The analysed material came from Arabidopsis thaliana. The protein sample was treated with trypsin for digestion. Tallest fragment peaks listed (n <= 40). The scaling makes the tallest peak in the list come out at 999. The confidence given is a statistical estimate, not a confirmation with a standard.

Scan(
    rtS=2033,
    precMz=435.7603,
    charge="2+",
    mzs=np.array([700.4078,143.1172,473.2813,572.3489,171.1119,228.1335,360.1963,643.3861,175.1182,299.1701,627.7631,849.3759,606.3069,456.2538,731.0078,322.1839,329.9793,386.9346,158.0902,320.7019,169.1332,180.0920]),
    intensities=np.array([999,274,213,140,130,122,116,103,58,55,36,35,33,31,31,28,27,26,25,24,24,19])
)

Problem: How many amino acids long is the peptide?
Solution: It contains 9 residues.

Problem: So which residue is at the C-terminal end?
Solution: R, that is, arginine.

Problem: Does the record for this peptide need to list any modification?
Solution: The answer is no.

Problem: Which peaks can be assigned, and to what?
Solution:
700.4078 → y7
143.1172 → a2
473.2813 → y4
572.3489 → y5
171.1119 → b2
228.1335 → b3
360.1963 → y3
643.3861 → y6
175.1182 → y1
299.1701 → b4
456.2538 → y4-NH3
158.0902 → y1-NH3

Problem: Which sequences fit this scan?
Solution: {"AVGAVLGQR": "high"}

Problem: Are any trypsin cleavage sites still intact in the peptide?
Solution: No missed sites.

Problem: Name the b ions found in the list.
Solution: b2, b3 and b4.

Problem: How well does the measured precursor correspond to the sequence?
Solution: The computed m/z is 435.7614; the error is therefore -2.6 ppm.

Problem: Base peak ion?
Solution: m/z: 700.4078 | Ion: y7 | Description: the last 7 residues (GAVLGQR), charge 1+